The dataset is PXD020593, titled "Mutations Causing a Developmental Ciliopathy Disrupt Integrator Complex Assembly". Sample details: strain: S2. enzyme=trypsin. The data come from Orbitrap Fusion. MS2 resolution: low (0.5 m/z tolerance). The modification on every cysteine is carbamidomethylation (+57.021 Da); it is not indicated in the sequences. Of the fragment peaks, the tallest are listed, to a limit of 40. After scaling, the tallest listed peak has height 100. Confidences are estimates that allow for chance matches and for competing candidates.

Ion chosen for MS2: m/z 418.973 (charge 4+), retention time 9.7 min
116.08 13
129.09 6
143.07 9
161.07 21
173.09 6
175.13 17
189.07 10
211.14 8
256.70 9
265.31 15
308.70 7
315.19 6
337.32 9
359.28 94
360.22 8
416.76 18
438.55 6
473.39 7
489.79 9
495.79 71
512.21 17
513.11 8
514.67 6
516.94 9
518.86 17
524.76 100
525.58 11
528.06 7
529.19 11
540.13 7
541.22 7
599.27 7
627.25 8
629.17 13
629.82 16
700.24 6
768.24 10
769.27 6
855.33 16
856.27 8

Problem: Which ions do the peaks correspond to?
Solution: 175.13 = y1, 265.31 = y4^2+, 308.70 = y5^2+, 359.28 = y6^2+, 416.76 = y7^2+, 473.39 = y8^2+, 516.94 = y9^2+, 629.82 = y11^2+, 495.79 = y13^3+, 524.76 = y14^3+, 189.07 = b2, 512.21 = y4-17, 599.27 = y5-17, 161.07 = a2, 529.19 = y4 or b10^2+

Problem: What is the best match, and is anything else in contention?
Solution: TSARPQSIDTSPTRR
Est. probability: 99%